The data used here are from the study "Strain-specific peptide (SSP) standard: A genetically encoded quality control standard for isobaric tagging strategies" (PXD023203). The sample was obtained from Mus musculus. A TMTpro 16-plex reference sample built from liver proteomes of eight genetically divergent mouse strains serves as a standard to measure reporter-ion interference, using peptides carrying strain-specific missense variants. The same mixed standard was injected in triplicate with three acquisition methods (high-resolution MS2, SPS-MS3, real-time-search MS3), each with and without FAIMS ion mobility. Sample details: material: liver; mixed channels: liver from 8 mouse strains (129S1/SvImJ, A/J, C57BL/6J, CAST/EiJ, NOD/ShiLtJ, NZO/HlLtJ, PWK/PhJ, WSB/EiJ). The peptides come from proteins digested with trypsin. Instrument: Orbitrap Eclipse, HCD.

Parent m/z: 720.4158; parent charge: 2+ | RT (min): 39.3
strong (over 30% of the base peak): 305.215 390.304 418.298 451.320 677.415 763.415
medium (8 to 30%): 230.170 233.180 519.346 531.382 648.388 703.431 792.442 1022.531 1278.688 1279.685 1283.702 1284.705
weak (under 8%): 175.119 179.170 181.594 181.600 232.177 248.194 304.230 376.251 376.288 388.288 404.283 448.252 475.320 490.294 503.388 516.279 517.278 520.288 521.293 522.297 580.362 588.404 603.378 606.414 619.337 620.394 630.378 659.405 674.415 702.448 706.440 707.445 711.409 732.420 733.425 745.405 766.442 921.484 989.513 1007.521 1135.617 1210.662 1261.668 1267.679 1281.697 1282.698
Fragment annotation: 451.320 y(1) +K[TMTpro], 580.362 y(2) +E, 677.415 y(3) +P, 792.442 y(4) +D, 921.484 y(5) +E, 1022.531 y(6) +T, 418.298 b(1) +[TMTpro]-L, 519.346 b(2) +T, 648.388 b(3) +E, 763.415 b(4) +D, 989.513 b(6) +PE, 659.405 y(3)-H2O, 630.378 b(3)-H2O, 745.405 b(4)-H2O, 390.304 a(1), 620.394 a(3), 711.409 p-H2O++, 305.215 intact tag
Leading candidate: [TMTpro]-LTEDPEK[TMTpro]
Posterior probability: 99%
Could also be: none
Monoisotopic mass: 1438.8165 Da
Intensity explained: 61%
Cleavages seen: 6 of 6
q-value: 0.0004
Measured neutral mass: 1438.817 Da